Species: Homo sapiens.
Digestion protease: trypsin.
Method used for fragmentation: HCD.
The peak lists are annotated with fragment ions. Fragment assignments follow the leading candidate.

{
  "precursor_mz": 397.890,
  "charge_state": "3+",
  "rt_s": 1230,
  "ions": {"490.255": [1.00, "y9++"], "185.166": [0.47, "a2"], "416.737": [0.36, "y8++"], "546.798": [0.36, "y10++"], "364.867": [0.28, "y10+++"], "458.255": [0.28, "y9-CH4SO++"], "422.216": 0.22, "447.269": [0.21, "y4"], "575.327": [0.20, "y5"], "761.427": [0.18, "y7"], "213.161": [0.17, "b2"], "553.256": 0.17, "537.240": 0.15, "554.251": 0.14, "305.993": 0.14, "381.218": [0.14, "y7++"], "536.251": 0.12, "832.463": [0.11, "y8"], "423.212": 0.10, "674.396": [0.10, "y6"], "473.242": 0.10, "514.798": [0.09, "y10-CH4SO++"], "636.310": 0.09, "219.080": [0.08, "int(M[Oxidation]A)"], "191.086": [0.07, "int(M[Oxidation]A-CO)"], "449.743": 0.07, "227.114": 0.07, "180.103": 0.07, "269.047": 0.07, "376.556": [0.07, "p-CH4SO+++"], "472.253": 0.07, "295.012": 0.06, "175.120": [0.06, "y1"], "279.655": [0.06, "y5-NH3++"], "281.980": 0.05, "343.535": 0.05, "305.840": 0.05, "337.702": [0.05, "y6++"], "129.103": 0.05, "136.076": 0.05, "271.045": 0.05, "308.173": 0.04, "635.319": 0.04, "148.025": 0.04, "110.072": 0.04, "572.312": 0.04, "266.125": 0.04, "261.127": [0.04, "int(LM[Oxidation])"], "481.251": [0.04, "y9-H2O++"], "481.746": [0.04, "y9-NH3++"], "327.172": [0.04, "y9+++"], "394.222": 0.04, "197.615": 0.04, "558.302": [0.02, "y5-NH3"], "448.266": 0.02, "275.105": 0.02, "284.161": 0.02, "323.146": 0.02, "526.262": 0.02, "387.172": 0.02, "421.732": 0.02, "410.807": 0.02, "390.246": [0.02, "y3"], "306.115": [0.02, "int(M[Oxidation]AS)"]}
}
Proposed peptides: {"VLM[Oxidation]ASVQGSKR": "99%"}
PTMs: oxidation on M3; Formula: C49H90N16O16S; From protein: Heparanase (HPSE, Q9Y251); Protein positions: 418-428; Taxon: Homo sapiens; Residues the ladder does not order: S9-K10